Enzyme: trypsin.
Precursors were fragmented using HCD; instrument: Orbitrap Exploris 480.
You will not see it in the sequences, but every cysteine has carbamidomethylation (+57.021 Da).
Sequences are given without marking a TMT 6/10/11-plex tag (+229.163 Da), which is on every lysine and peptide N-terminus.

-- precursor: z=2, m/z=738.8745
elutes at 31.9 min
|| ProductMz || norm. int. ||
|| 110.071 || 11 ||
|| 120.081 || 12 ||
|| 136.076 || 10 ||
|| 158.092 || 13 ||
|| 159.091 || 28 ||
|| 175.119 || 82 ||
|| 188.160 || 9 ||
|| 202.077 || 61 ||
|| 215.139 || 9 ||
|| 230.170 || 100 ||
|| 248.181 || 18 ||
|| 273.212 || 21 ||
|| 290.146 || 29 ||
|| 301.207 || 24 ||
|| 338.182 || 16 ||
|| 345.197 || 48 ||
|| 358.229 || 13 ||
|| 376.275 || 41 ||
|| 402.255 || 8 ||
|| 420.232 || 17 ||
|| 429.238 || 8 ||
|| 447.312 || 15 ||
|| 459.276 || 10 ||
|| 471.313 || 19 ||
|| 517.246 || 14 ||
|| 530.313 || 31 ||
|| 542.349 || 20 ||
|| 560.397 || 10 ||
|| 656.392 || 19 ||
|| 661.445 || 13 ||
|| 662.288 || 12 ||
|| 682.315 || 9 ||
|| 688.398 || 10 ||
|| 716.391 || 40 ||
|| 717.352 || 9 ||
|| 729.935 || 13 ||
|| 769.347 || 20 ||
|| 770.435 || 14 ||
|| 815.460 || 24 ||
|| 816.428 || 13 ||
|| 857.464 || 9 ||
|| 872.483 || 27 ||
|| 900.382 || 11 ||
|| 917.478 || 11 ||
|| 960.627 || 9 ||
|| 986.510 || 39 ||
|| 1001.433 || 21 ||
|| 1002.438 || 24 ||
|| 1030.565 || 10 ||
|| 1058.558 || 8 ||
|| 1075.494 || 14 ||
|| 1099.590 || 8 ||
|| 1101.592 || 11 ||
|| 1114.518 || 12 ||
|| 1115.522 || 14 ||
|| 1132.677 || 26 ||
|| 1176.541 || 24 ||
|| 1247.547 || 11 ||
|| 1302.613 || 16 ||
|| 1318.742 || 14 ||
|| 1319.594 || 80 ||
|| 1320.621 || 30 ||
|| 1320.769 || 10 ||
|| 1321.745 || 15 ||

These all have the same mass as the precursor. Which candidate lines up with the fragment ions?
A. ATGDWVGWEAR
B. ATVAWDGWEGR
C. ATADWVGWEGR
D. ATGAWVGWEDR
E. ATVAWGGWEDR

The peptide is ATGAWVGWEDR (D). Matched b and y ions per candidate: 7 for A, 6 for B, 6 for C, 13 for D and 11 for E.

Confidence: near certain, 99%
Fragment matches:
y1 +R	175.119
y2 +D	290.146
y5 +GWE	662.288
y9	1075.494
y10 +T	1176.541
b1 +A	301.207
b2 +T	402.255
b3 +G	459.276
b4 +A	530.313
b5 +W	716.391
b6 +V	815.460
b7 +G	872.483
b8 +W	1058.558
y1-NH3	158.092
a1	273.212
a5	688.398
a8	1030.565
immonium W	159.091
intact tag	230.170